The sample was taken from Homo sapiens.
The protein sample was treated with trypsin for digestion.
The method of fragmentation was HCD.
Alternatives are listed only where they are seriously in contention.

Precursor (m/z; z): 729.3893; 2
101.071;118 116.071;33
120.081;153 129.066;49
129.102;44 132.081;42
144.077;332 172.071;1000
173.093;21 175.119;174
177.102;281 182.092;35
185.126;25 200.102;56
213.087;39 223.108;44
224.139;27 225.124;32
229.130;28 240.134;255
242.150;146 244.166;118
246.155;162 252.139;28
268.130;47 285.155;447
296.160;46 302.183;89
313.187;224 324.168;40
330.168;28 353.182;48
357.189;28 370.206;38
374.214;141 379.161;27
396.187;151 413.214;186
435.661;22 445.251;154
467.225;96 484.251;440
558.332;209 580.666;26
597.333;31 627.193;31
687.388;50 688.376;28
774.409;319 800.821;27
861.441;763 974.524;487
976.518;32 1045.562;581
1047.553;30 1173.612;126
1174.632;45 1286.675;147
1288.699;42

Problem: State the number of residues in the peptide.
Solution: 13 residues in total.

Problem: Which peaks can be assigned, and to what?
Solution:
immonium Q	101.071
a1+	144.077
b1+	172.071
y1+	175.119
QA internal	200.102
y2-NH3+	229.130
LQ internal	242.150
y2+	246.155
b2-NH3+	268.130
b2+	285.155
LQA internal	313.187
SEL internal	330.168
y3-NH3+	357.189
y3+	374.214
b3-NH3+	396.187
b3+	413.214
y4+	445.251
b4-NH3+	467.225
b4+	484.251
y5+	558.332
b5+	597.333
y7+	774.409
y8+	861.441
y9+	974.524
y10+	1045.562
y11+	1173.612

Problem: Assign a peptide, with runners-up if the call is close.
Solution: [+43.0058]-QLQALSSELAQAR
Certainty: near certain

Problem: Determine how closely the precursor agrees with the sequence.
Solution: The calculated value is m/z 729.3890, and the resulting error is +0.4 ppm.

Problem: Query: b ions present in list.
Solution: b1, b2, b3, b4 and b5.